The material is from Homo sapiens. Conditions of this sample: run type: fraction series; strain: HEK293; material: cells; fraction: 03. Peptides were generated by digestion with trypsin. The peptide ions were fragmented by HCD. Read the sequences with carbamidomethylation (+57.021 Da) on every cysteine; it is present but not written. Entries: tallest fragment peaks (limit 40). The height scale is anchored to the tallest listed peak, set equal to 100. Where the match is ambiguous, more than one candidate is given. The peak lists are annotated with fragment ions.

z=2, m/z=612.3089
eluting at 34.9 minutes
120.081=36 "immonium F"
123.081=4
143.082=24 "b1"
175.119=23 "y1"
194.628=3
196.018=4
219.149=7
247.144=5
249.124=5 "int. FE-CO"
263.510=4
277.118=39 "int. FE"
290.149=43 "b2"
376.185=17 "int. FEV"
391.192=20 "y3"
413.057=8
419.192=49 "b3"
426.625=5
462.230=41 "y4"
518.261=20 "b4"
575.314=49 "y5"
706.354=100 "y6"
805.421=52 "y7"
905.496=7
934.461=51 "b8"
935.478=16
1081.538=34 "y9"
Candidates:
  (carb)-VFEVMLATDR | 99%
Precursor mass error: +1.3 ppm | From protein: Protein-L-isoaspartate(D-aspartate) O-methyltransferase (PCMT1, P22061) | Stretches of unproven order: none